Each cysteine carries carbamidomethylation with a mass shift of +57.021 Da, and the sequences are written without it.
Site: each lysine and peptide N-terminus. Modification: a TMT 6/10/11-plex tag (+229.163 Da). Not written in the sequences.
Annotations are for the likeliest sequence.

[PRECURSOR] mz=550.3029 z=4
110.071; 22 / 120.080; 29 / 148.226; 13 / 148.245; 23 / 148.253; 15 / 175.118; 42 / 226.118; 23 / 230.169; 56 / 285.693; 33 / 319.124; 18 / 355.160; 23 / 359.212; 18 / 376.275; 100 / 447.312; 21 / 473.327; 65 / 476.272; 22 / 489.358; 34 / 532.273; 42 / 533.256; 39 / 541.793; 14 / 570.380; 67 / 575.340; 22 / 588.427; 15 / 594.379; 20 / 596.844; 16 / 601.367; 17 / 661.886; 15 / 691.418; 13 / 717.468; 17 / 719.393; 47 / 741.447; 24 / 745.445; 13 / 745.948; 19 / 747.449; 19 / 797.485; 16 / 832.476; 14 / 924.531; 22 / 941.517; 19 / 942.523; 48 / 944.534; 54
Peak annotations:
230.169	whole tag
285.693	y3(2+)
355.160	int. PQE
376.275	y1
473.327	y2
476.272	b2
570.380	y3
575.340	b3
719.393	b5
832.476	b6
924.531	y6
Candidate peptides:
1. M(+15.99)VVSGLDGAQAPQEPPK (0.99)
PTMs: oxidation on M1
Calculated mass: 2197.1818 Da
Precursor error: +0.3 ppm
Protein: Fatty acid synthase (FASN, A0ABI7YDG3)
Location: 1314-1330
Protein's organism: Felis catus
Residues whose order the peaks leave open: M1-V2, S4-G5, D7-A11, P12-E14

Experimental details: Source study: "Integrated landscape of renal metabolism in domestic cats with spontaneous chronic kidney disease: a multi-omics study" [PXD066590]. Origin (species): Felis catus. Sample conditions: material: kidney cortex. Proteolysis was carried out with trypsin. MS instrument: Orbitrap Fusion Lumos.